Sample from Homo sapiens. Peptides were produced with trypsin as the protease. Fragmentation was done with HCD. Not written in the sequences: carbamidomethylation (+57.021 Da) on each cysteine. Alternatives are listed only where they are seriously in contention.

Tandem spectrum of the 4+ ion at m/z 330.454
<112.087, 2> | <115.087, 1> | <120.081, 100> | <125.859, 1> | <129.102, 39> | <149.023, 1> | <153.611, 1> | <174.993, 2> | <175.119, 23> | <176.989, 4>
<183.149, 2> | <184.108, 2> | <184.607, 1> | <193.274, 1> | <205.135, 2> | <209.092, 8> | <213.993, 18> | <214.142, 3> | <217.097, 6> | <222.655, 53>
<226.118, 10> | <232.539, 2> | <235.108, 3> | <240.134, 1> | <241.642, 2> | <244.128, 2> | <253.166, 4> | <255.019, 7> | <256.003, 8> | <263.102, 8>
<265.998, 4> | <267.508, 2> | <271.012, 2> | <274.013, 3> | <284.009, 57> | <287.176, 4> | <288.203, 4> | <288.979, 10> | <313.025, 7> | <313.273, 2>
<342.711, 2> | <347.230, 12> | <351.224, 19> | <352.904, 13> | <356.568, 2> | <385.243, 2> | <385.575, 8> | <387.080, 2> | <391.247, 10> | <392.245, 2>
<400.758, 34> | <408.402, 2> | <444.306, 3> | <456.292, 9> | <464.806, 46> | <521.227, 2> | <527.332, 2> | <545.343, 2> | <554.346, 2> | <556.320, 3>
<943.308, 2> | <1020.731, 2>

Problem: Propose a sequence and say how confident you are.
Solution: FDKKVKELRR - confident, 99%

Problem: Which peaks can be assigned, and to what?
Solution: [(112.087, "Imm-R-NH3"), (120.081, "Imm-F"), (175.119, "y1"), (214.142, "y3-NH3 2+"), (222.655, "y3 2+"), (235.108, "a2"), (244.128, "internal-DK"), (263.102, "b2"), (267.508, "y6 3+"), (287.176, "y4 2+"), (342.711, "y5-NH3 2+"), (351.224, "y5 2+"), (352.904, "y8 3+"), (391.247, "y9 3+"), (392.245, "y6-NH3 2+"), (400.758, "y6 2+"), (444.306, "y3"), (456.292, "y7-NH3 2+"), (464.806, "y7 2+"), (527.332, "internal-KELR"), (556.320, "y4-NH3")]

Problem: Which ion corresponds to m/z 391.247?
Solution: m/z 391.247: y9 3+, the last 9 residues (DKKVKELRR), charge 3+.